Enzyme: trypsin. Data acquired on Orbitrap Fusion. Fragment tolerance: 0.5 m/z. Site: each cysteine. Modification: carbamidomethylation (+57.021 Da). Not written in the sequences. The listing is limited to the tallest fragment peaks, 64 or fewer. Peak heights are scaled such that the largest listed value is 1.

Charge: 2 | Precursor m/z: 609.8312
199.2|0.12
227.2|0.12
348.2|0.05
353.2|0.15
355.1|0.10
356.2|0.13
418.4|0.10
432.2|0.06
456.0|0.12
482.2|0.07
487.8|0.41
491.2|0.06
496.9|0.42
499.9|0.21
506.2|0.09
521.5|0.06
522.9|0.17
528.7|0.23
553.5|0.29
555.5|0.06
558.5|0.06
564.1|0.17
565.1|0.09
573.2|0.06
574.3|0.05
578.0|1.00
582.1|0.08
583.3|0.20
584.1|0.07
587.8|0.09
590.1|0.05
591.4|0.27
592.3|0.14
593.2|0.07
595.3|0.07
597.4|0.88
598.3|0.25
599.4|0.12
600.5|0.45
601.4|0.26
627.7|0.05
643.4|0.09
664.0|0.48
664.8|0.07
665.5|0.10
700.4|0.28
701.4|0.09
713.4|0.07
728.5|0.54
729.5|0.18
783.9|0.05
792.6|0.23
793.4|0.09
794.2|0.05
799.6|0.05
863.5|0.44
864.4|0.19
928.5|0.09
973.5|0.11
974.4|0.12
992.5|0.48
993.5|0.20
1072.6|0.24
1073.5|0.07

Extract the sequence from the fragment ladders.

The 2+ precursor ion, m/z 609.8312, has neutral mass 1217.648 Da.

y ladder as read from the C-terminus, with water plus a proton (19.018) as the base:
y(n) 506.2: +487.2 = residues not identified by this step
y(n) 643.4: +137.2 = H
y(n) 700.4: +57.0 = G
y(n) 863.5: +163.1 = Y
y(n) 992.5: +129.0 = E
MH+ - last y ion: 226.2 = a gap, perhaps E + P, or L/I + L/I

b series from the N-terminal end, starting value H+ (1.007):
b2 227.2: +226.2 = a gap, perhaps E + P, or L/I + L/I
b3 356.2: +129.0 = E
b(n) 713.4: +357.2 = residues not identified by this step
b(n) 973.5: +260.1 = a gap, perhaps E + M, or F + L/I, or L/I + M(+15.99), or P + Y
b(n) 1072.6: +99.1 = V
Remainder from the last b ion to MH+ minus water: 128.0 = K/Q

The steps fix [226.2 Da]EYGH[260.1 Da]V(K/Q), where a mass stands for residues that they leave open.

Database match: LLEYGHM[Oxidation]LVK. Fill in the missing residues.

LL accounts for the 226.2 gap (calc. 226.168).
M[Oxidation]L accounts for the 260.1 gap (calc. 260.119).
Whole peptide: calculated 1217.648 Da, measured 1217.648.

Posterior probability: 99%
Assignments:
199.2 → a2
227.2 → b2
356.2 → b3
432.2 → y7++
491.2 → a4
496.9 → y8++
506.2 → y4
553.5 → y9++
558.5 → b5-H2O
600.5 → p-H2O++
643.4 → y5
700.4 → y6
701.4 → y6 isotope
713.4 → b6
863.5 → y7
864.4 → y7 isotope
973.5 → b8
974.4 → y8-H2O
992.5 → y8
993.5 → y8 isotope
1072.6 → b9
1073.5 → b9 isotope